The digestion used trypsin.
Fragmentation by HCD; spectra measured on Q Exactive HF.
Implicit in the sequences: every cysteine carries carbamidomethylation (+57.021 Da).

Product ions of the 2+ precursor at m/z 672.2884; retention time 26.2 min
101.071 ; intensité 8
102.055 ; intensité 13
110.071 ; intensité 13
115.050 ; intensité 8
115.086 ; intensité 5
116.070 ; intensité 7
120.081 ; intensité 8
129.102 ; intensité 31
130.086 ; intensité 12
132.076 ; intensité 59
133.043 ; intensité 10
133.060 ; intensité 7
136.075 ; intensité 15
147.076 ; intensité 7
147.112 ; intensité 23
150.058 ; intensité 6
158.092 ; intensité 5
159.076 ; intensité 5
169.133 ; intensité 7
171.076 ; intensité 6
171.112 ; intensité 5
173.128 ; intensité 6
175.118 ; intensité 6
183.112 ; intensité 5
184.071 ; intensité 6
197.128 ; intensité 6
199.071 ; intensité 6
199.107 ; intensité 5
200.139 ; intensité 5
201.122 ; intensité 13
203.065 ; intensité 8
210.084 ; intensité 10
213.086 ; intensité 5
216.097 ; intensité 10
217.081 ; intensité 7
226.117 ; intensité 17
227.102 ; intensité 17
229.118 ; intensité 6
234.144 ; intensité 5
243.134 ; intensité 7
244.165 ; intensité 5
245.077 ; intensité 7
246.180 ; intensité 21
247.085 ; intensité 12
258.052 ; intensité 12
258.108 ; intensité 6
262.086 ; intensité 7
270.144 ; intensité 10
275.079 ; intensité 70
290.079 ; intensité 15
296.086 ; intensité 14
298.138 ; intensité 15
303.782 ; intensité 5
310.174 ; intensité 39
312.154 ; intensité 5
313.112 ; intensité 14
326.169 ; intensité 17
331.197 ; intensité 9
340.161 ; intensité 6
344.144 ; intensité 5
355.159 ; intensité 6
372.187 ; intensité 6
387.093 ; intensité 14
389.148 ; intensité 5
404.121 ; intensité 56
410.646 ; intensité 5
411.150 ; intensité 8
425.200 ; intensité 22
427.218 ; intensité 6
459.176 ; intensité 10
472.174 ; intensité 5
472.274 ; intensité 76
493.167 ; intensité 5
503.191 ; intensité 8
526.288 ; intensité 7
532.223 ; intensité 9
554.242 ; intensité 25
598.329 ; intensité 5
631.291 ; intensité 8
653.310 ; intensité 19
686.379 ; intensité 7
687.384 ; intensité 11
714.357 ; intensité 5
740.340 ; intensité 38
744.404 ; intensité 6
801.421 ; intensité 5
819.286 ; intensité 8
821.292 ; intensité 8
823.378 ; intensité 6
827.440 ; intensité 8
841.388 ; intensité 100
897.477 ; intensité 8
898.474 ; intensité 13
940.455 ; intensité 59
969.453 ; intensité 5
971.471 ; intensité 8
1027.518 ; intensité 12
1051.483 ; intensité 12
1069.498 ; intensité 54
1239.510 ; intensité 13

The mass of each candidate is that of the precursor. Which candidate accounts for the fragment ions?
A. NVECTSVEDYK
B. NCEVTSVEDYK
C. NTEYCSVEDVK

It is B, NCEVTSVEDYK.

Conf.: 99%
Assignments: 147.112: y1, 310.174: y2, 425.200: y3, 554.242: y4, 653.310: y5, 740.340: y6, 841.388: y7, 940.455: y8, 1069.498: y9, 275.079: b2, 404.121: b3, 503.191: b4, 129.102: y1-H2O, 130.086: y1-NH3, 823.378: y7-H2O, 1051.483: y9-H2O, 258.052: b2-NH3, 387.093: b3-NH3, 247.085: a2, 173.128: internal VT-CO, 183.112: internal VT-H2O, 201.122: internal VT, 217.081: internal ED-CO, 229.118: internal EV, 245.077: internal ED, 262.086: internal CE-CO, 290.079: internal CE, 344.144: internal VED, 389.148: internal CEV, 102.055: imm E, 133.043: imm C(cam), 136.075: imm Y